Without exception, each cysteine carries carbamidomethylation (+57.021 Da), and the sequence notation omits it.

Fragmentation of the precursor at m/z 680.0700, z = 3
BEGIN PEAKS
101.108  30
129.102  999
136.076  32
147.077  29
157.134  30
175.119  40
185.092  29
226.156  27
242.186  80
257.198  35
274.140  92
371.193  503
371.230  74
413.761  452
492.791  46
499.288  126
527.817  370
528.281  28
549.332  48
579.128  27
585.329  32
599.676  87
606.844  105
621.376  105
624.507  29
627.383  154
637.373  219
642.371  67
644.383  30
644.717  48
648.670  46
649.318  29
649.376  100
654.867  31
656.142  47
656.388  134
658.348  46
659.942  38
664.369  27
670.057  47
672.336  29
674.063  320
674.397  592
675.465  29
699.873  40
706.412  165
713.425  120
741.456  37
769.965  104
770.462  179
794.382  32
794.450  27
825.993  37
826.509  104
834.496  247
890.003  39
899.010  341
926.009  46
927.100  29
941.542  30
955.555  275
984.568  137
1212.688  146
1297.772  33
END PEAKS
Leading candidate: KLEEIKKDLDAKKKPPSA [99%]
Formula: C91H160N24O28; Calculated monoisotopic mass: 2037.1834 Da; Precursor error: +2.3 ppm; Cleavages seen: 15 of 17
What each peak is: y3 274.140, y4 371.193, y5 499.288, y6 627.383, y8 826.509, y8^2 413.761, y9 941.542, y10^2 527.817, y11^2 585.329, y12^2 649.376, y13^2 713.425, y14^2 769.965, y16^2 899.010, y16^3 599.676, y17^2 955.555, y17^3 637.373, b2 242.186, b3 371.230, b6 741.456, b8 984.568, b8^2 492.791, b9^2 549.332, b10 1212.688, b10^2 606.844, b11^2 642.371, b12^2 706.412, b13^2 770.462, y16-H2O^2 890.003, b14-NH3^2 825.993, a1 101.108, precursor-H2O^3 674.063, precursor-NH3^3 674.397, int(PS) 185.092, int(KP) 226.156, int(KK) 257.198

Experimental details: The material is from Homo sapiens. Experimental condition: strain: K562; material: nuclear fraction; extract: total protein; method: nanoLC-MS/MS Q Exactive Plus, data-dependent; fraction: unfractionated. The fragments were produced by HCD.